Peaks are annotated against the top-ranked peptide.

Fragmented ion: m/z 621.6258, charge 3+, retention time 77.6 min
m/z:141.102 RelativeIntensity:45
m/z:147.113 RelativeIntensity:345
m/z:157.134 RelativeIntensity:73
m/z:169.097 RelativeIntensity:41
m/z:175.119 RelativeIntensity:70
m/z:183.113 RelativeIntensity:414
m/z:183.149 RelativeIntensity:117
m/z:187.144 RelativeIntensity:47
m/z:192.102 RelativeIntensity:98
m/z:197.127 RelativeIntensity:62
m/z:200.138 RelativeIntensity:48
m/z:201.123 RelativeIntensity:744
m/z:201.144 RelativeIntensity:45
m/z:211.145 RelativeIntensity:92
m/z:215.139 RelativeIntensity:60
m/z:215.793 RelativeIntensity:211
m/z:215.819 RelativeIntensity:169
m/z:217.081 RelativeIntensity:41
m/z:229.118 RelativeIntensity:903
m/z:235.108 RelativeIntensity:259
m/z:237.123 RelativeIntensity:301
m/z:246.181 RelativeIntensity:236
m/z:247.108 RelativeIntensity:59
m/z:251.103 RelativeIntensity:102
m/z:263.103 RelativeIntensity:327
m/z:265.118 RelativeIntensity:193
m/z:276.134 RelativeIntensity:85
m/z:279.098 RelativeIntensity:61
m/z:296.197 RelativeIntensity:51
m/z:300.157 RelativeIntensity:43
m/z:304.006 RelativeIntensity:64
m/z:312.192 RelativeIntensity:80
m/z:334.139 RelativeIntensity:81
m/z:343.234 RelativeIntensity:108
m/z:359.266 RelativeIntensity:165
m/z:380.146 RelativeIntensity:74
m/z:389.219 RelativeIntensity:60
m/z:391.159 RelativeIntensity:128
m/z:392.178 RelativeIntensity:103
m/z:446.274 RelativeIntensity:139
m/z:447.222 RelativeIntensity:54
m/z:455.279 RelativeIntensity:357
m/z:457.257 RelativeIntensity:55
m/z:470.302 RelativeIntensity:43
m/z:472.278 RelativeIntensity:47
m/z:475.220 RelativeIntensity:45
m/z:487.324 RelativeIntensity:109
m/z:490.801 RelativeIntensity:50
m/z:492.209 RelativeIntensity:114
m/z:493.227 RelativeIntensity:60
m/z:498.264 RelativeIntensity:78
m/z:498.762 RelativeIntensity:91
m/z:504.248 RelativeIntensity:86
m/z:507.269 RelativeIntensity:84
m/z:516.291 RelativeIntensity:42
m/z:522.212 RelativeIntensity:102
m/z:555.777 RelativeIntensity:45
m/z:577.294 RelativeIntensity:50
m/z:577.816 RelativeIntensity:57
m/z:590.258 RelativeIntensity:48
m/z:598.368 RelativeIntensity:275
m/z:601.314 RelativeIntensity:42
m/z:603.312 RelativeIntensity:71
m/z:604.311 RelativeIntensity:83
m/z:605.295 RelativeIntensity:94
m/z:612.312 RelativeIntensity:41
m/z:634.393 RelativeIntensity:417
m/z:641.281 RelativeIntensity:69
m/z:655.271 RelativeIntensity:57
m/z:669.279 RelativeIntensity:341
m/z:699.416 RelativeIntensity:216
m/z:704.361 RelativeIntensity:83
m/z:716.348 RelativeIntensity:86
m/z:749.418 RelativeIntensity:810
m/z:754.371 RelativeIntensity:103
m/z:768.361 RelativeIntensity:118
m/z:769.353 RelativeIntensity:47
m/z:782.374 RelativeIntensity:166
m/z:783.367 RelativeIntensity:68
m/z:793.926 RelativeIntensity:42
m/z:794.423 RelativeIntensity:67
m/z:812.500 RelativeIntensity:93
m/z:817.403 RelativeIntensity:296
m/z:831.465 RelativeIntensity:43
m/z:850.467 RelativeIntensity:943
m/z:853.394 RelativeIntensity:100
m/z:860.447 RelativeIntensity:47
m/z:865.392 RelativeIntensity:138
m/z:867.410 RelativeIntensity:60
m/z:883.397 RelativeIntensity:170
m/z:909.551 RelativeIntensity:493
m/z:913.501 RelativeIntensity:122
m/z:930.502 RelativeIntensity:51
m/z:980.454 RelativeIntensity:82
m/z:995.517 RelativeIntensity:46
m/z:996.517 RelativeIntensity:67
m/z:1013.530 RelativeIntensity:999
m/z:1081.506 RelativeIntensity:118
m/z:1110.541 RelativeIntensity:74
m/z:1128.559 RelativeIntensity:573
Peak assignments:
| m/z | ion |
|---|---|
| 147.113 | y1 |
| 246.181 | y2 |
| 343.234 | y3 |
| 472.278 | y4 |
| 601.314 | y5 |
| 716.348 | y6 |
| 817.403 | y7 |
| 980.454 | y8 |
| 1081.506 | y9 |
| 853.394 | y14²⁺ |
| 522.212 | b4 |
| 669.279 | b5 |
| 782.374 | b6 |
| 883.397 | b7 |
| 865.392 | b7-H2O |
| 754.371 | a6 |
Best hit: R[Deamidated]GFC[Carbamidomethyl]FITYTDEEPVK
Posterior probability: 30%
Measured neutral mass: 1861.856 Da

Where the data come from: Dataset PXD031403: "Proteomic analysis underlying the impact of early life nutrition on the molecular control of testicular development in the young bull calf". Biological source: Bos taurus. The sample: material: testes parenchyma. For digestion, trypsin was used. The measurements used Q Exactive as the mass spectrometer and HCD for fragmentation.